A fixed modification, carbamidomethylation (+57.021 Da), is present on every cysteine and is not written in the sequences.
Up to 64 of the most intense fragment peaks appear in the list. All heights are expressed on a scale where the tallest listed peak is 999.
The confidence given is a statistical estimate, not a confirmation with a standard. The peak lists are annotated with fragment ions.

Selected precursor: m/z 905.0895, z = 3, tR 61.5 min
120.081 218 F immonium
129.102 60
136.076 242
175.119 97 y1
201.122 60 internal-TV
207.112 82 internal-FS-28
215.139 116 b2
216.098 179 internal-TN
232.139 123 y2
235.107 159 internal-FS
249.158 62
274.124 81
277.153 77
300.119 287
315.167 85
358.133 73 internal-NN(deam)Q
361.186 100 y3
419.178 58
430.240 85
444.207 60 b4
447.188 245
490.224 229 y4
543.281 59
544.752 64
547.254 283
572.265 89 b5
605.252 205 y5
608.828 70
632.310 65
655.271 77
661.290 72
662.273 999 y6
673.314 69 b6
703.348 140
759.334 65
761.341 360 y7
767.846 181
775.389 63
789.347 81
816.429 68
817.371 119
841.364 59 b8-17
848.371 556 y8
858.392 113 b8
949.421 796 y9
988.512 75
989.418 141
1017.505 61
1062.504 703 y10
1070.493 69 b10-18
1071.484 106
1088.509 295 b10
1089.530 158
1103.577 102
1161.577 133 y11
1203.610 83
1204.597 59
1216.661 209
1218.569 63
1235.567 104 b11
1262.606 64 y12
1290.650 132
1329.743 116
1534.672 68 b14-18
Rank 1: ITNN(deam)QTGQMVFSETVITSVGDEEGR
Match confidence: tentative
Could also be: ITN(deam)NQTGQMVFSETVITSVGDEEGR [tentative]
The doubt is over which residue is modified.
Protein match: Dickkopf-related protein 3 (DKK3, Q9UBP4)
Protein positions: 118-142
Species: Homo sapiens

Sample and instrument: Sample origin: Homo sapiens. Proteins were subjected to digestion with trypsin. These are HCD spectra.